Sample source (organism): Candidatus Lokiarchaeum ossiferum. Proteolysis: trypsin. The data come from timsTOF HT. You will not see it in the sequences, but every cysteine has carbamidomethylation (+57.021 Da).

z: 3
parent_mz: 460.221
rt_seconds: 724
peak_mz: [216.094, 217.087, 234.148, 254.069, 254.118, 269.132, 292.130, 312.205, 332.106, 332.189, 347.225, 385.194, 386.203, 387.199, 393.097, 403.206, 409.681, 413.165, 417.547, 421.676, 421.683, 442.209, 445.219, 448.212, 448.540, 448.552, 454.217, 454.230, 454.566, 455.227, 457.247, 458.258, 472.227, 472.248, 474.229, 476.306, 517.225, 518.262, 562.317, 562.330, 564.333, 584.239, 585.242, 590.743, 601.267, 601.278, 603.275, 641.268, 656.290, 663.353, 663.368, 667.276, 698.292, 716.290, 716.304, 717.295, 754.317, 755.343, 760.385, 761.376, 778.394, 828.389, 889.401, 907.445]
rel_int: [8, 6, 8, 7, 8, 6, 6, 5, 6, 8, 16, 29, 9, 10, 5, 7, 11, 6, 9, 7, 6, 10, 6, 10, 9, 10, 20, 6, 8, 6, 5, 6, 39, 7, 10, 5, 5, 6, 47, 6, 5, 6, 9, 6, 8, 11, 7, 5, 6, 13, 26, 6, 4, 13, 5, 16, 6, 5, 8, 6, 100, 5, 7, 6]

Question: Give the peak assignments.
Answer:
y2	234.148
b5-18^2	292.130
int(SED)	332.106
y6^2	332.189
y3	347.225
b3	385.194
y8-18^2	445.219
y8^2	454.217
y4-17	458.258
b4	472.227
y5	562.317
b5-17	584.239
b5	601.267
y11-17^2	603.275
y6	663.368
b6-18	698.292
b6	716.290
y7-18	760.385
y7-17	761.376
y7	778.394
y8	907.445

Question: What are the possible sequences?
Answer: RNNSEDTSQISK [confident]

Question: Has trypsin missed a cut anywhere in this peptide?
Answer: The count is 1, after R1.